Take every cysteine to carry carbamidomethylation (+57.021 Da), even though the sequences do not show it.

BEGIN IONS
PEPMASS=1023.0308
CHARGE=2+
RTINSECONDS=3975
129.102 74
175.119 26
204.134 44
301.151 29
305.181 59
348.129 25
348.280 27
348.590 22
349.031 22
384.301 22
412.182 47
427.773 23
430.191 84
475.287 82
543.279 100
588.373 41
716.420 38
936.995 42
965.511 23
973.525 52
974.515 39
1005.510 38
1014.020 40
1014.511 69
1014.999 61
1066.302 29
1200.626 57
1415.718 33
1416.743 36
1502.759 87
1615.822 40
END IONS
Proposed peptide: GDKEISSQQVQEQLGLTGK
Match confidence: almost certain, 99%
Molecular formula: C85H145N25O33
Intensity explained: 63%
Bonds covered: 10 of 18
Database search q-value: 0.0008
Protein match: Protein transport protein SEC23 (AXG93_2884s1070, A0A176WLJ7)
Order not shown by the fragments: G1-D2, S6-V10, Q11-E12, G15-L16, G18-K19
Fragment matches: 129.102 y1-H2O | 204.134 y2 | 301.151 b3 | 305.181 y3 | 412.182 b4-H2O | 430.191 b4 | 475.287 y5 | 543.279 b5 | 588.373 y6 | 716.420 y7 | 936.995 y17²⁺ | 973.525 y9 | 1014.020 p-H2O²⁺ | 1014.511 p-NH3²⁺ | 1502.759 y14

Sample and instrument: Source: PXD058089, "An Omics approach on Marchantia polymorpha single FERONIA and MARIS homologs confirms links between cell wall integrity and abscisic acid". The specimen is from Marchantia polymorpha. Sample conditions: run type: fraction series; material: thallus with rhizoids; pooled conditions: Tak-1, Tak-2, Mpfer-1, Mpmri-1; extract: strong cation exchange fractionation; fraction: SCX fraction 6. The proteins were cleaved with trypsin. The spectra come from Q Exactive Plus, and fragmentation was by HCD.